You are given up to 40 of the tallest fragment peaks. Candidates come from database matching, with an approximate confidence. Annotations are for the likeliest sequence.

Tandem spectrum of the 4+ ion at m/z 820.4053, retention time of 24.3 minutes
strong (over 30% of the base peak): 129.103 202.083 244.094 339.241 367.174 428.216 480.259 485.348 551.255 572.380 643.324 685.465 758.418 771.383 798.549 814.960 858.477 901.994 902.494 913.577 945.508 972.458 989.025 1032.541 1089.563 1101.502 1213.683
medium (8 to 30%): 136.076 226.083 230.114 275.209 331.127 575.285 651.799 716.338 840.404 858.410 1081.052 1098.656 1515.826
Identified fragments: 275.209 = y2 +KK | 485.348 = y4 +PL | 572.380 = y5 +S | 685.465 = y6 +L | 798.549 = y7 +L | 913.577 = y8 +D | 1098.656 = y10 +NA | 1213.683 = y11 +D | 1515.826 = y13 +C(pam)K | 758.418 = y13++ | 814.960 = y14++ +I | 858.477 = y15++ +S | 901.994 = y16++ +S | 945.508 = y17++ +S | 989.025 = y18++ +S | 1032.541 = y19++ +S | 1089.563 = y20++ +N | 230.114 = b2 +TQ | 367.174 = b3 +H | 480.259 = b4 +L | 643.324 = b5 +Y | 771.383 = b6 +Q | 858.410 = b7 +S | 972.458 = b8 +N | 1101.502 = b9 +E | 551.255 = b9++ | 651.799 = b11++ +NS | 129.103 = y1-H2O | 1081.052 = y20-NH3++ | 840.404 = b7-H2O | 202.083 = int. SN | 226.083 = int. NE-H2O | 244.094 = int. NE | 331.127 = int. SNE | 339.241 = int. PLK | 136.076 = imm Y | 902.494 = y16++ isotope
Suggested sequence: TQHLYQSNENSSSSSIC(pam)KDNADLLSPLKK (prob. 40%); or anything else (prob. 60%)

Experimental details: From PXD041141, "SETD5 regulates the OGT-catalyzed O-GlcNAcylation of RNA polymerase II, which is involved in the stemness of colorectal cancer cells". Source organism: Homo sapiens. Conditions of this sample: strain: HEK293T; material: cells, anti-FLAG immunoprecipitate (SETD5 gel band); genotype: Flag-SETD5 and OGT overexpression; treatment: Thiamet-G (OGA inhibitor); extract: anti-FLAG immunoprecipitation, in-gel tryptic digest. Digested with trypsin. Setup: Orbitrap Fusion Lumos, HCD.